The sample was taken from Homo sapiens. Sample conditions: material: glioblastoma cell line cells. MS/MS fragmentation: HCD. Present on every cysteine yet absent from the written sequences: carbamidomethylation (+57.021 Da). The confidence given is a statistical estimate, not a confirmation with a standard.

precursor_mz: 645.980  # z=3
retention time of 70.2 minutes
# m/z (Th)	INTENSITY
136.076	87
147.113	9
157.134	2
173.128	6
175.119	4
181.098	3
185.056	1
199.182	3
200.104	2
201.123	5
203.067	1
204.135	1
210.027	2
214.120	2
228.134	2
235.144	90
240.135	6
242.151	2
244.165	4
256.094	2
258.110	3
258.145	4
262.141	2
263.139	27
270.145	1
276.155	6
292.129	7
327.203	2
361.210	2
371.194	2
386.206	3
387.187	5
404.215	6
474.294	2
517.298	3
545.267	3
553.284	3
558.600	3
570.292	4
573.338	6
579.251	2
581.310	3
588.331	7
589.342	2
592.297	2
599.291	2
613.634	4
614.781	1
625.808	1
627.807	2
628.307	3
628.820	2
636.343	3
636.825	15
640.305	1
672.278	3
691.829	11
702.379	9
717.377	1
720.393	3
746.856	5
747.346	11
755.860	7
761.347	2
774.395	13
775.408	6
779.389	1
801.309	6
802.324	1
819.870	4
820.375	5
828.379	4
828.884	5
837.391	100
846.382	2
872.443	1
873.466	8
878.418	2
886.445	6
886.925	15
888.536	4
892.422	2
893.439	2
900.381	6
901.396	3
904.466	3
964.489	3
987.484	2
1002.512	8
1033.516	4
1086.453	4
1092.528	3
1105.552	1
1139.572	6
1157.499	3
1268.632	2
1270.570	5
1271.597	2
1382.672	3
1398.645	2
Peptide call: YVYQNEHEVGEAIQEK
Probability correct: 90%
Alternatives: -
PTMs: none | Calculated mass: 1934.9010 Da | Bond coverage: 14 of 15 | Species: Homo sapiens
Assigned peaks: 136.076 = imm Y; 147.113 = y1; 235.144 = a2; 242.151 = int(IQ); 258.110 = int(QE); 258.145 = y2-H2O; 263.139 = b2; 276.155 = y2; 292.129 = int(YQ); 371.194 = int(IQE); 386.206 = y3-H2O; 387.187 = y3-NH3; 404.215 = y3; 517.298 = y4; 558.600 = y14^3; 570.292 = y10^2; 588.331 = y5; 625.808 = y11-H2O^2; 640.305 = precursor-NH3^3; 691.829 = y12^2; 717.377 = y6; 746.856 = y13-H2O^2; 747.346 = y13-NH3^2; 755.860 = y13^2; 774.395 = y7; 828.379 = y14-H2O^2; 828.884 = y14-NH3^2; 837.391 = y14^2; 873.466 = y8; 878.418 = y15-NH3^2; 886.925 = y15^2; 1002.512 = y9; 1139.572 = y10